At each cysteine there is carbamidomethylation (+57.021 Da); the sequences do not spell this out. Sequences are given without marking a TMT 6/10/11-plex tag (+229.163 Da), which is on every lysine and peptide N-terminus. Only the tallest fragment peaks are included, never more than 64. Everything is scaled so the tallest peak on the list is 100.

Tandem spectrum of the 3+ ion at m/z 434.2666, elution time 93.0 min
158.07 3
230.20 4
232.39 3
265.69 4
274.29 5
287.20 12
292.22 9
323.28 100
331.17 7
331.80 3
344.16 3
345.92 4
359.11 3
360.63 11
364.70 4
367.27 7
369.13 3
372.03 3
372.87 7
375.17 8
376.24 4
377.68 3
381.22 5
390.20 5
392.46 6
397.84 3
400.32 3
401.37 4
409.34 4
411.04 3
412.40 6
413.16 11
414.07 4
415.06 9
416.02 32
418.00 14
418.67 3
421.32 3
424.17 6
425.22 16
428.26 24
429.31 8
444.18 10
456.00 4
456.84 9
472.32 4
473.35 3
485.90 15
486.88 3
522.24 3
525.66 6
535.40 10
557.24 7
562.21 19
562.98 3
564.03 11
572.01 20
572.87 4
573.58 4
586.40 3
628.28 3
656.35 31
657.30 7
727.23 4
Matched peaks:
331.17 → y3
444.18 → y4
557.24 → y5
656.35 → y6
323.28 → b4²⁺
485.90 → b7²⁺
535.40 → b8²⁺
564.03 → b9²⁺
425.22 → b2-H2O
415.06 → a2
428.26 → precursor-H2O³⁺
657.30 → y6 M+1
Proposed peptides:
1) RGSDVIIVGR - 0.98
Modified residues: only the fixed ones; Precursor mass error: -3.5 ppm; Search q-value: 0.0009; Protein's organism: Rattus norvegicus; Order taken from the database: R1-D4

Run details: Sample from Rattus norvegicus. Recorded for this sample: strain: Han Wistar (RjHan:WI); time: 12 weeks on diet; diet: CDAA and CSAA animals mixed in one TMT plex. The peptides result from digestion with trypsin. The instrument in this experiment was Orbitrap Fusion Lumos; ions were fragmented by CID. Fragments were measured at unit resolution, so match them within 0.5 m/z.